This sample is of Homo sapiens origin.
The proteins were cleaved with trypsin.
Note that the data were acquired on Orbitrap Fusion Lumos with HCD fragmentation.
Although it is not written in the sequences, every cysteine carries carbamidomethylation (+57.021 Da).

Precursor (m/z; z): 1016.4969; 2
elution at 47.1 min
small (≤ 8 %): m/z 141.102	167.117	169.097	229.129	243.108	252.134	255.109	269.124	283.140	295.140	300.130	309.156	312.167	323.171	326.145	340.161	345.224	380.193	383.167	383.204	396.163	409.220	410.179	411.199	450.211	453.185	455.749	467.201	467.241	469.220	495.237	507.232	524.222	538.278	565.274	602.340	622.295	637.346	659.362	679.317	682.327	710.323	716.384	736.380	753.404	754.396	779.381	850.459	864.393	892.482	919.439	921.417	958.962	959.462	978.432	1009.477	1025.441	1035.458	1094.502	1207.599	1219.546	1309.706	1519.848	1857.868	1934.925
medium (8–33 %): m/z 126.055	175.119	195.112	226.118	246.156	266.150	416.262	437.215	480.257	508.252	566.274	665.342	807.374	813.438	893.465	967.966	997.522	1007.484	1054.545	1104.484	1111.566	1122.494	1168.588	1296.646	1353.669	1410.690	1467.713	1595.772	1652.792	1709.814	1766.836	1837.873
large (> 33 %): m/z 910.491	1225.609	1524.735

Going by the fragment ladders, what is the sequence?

The precursor's neutral mass is 2030.979 Da, given m/z 1016.4969 and charge 2+.

y series, C-terminal end first, starting from the mass of water plus a proton (19.018):
y1 175.119: +156.101 = R
y2 246.156: +71.037 = A
y3 345.224: +99.068 = V
y4 416.262: +71.038 = A
y5 602.340: +186.078 = W
y6 659.362: +57.022 = G
y7 716.384: +57.022 = G
y8 813.438: +97.054 = P
y9 910.491: +97.053 = P
y10 997.522: +87.031 = S
y11 1054.545: +57.023 = G
y12 1111.566: +57.021 = G
y13 1168.588: +57.022 = G
y14 1225.609: +57.021 = G
y15 1296.646: +71.037 = A
y16 1353.669: +57.023 = G
y17 1410.690: +57.021 = G
y18 1467.713: +57.023 = G
y19 1524.735: +57.022 = G
y20 1595.772: +71.037 = A
y21 1652.792: +57.020 = G
y22 1709.814: +57.022 = G
y23 1766.836: +57.022 = G
y24 1837.873: +71.037 = A
y25 1934.925: +97.052 = P
The whole peptide (MH+) lies 97.06 above the last y ion, matching P

b ions in order from the N-terminus, measured from a proton (1.007):
b2 195.112: +194.105 = possibly P + P
b3 266.150: +71.038 = A
b4 323.171: +57.021 = G
b5 380.193: +57.022 = G
b6 437.215: +57.022 = G
b7 508.252: +71.037 = A
b8 565.274: +57.022 = G
b9 622.295: +57.021 = G
b10 679.317: +57.022 = G
b ion 807.374: +128.057 = a gap (could be Q, or A + G, in either order)
b ion 864.393: +57.019 = G
b ion 921.417: +57.024 = G
b ion 978.432: +57.015 = G
b ion 1035.458: +57.026 = G
b ion 1122.494: +87.036 = S
b ion 1219.546: +97.052 = P
b ion 1857.868: +638.322 = a gap, left open
MH+ less water exceeds the last b ion by 156.11, corresponding to R

Assigned peptide PPAGGGAGGGGAGGGGSPPGGWAVAR, theoretical mass 2030.967 Da.

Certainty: good, 90%
Matched peaks: PA-CO internal at 141.102, a2 at 167.117, PA internal at 169.097, y1 at 175.119, b2 at 195.112, PAG internal at 226.118, y2-NH3 at 229.129, AGGG internal at 243.108, y2 at 246.156, PPG internal at 252.134, b3 at 266.150, PAGG internal at 283.140, PPGG internal at 309.156, b4 at 323.171, PAGGG internal at 340.161, y3 at 345.224, b5 at 380.193, a6 at 409.220, PAGGGA internal at 411.199, y4 at 416.262, b6 at 437.215, PGGWA internal at 469.220, a7 at 480.257, PPGGW internal at 495.237, b7 at 508.252, b8 at 565.274, PPGGWA internal at 566.274, y5 at 602.340, b9 at 622.295, y6 at 659.362, b10 at 679.317, y7 at 716.384, a12 at 779.381, b12 at 807.374, y8 at 813.438, b13 at 864.393, y9-NH3 at 893.465, y9 at 910.491, y24^2 at 919.439, b14 at 921.417, y25-H2O^2 at 958.962, y25-H2O^2 isotope at 959.462, y25^2 at 967.966, b15 at 978.432, y10 at 997.522, parent-H2O^2 at 1007.484, b16 at 1035.458, y11 at 1054.545, a17 at 1094.502, b17-H2O at 1104.484, y12 at 1111.566, b17 at 1122.494, y13 at 1168.588, y14-H2O at 1207.599, b18 at 1219.546, y14 at 1225.609, y15 at 1296.646, y16 at 1353.669, y17 at 1410.690, y18 at 1467.713, y19 at 1524.735, y20 at 1595.772, y21 at 1652.792, y22 at 1709.814, y23 at 1766.836, y24 at 1837.873, b25 at 1857.868, y25 at 1934.925